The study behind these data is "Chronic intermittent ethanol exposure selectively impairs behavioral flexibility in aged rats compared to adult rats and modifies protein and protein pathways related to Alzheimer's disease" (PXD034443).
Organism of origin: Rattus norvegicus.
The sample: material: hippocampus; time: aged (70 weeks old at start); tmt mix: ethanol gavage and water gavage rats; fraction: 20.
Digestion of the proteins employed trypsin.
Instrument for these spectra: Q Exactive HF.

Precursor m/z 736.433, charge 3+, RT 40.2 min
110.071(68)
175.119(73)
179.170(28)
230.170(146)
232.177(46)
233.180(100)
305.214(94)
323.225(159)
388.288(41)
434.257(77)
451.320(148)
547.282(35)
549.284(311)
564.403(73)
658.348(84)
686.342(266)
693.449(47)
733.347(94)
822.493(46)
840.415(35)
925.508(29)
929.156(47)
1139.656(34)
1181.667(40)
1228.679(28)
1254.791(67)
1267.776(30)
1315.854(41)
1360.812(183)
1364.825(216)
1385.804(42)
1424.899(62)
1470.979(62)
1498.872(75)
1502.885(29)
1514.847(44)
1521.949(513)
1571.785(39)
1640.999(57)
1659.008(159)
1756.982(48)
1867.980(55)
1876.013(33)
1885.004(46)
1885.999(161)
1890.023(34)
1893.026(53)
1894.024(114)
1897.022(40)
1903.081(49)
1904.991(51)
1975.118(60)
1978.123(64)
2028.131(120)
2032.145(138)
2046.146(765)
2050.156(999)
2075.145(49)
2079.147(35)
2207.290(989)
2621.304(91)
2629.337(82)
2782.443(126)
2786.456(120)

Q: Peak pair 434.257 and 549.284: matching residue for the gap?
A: The two peaks differ by 115.027; this matches aspartate (D), residue mass 115.027.

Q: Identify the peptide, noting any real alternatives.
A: (+304.21)-EDHPGIK(+304.21)EELK(+304.21)
How sure: firm, 99%

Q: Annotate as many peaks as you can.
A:
451.320: y1
564.403: y2
693.449: y3
822.493: y4
1254.791: y5
1424.899: y7
1521.949: y8
1659.008: y9
434.257: b1
549.284: b2
686.342: b3
840.415: b5
1385.804: b7
1514.847: b8
1756.982: b10
1640.999: y9-H2O
658.348: a3
2207.290: parent
110.071: immonium H
305.214: intact tag